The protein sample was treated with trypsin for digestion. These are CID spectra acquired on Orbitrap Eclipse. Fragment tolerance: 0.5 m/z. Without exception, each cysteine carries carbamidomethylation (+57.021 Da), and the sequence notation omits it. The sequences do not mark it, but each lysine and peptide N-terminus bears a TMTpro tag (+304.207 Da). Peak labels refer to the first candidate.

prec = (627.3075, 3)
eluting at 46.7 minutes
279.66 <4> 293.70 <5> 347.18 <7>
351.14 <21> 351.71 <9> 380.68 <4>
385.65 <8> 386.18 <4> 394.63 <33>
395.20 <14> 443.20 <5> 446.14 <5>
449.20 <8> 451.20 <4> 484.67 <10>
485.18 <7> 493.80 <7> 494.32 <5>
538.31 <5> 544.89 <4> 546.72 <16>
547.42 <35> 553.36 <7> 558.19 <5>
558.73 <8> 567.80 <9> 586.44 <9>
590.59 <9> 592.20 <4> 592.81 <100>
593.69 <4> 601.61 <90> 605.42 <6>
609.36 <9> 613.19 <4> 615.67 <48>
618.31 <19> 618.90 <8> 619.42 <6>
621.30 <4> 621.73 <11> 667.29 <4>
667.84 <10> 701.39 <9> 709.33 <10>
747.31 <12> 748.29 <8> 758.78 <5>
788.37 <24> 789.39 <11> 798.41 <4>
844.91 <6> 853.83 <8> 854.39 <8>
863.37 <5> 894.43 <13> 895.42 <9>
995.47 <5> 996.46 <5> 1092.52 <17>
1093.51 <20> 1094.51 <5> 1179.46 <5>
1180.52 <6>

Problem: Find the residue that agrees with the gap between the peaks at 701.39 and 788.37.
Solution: A difference of 86.98 is observed; it matches serine (S), residue mass 87.03.

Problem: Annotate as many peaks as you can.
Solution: y3 +GDR at 347.18, y4 +V at 446.14, y5 +T at 547.42, y6 +A at 618.31, y7 +E at 747.31, y8 +F at 894.43, y9 +T at 995.47, y10 +P at 1092.52, y10^2 at 546.72, y11 +S at 1179.46, y11^2 at 590.59, b2 +SG at 449.20, b3 +H at 586.44, b3^2 at 293.70, b4 +D at 701.39, b4^2 at 351.14, b5 +S at 788.37, b5^2 at 394.63, b6^2 +P at 443.20, b7^2 +T at 493.80, b10^2 +FEA at 667.29, b14^2 at 853.83, b7-H2O^2 at 484.67, b8-H2O^2 or b8-NH3^2 at 558.73, b11-H2O^2 or b11-NH3^2 at 709.33, b5 13C at 789.39, y8 13C at 895.42

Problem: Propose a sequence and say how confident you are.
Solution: SGHDSPTFEATVGDR - 0.99

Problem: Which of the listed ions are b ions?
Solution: b2, b3, b4, b5, b6, b7, b10 and b14.

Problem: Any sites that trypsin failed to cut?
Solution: None were missed.

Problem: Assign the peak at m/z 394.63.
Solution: The m/z 394.63 peak is b5^2, meaning the first 5 residues (SGHDS), charge 2+.

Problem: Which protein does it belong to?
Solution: Multicopper oxidase (KY5_7054, A0A291QKH4), residues 224 to 238.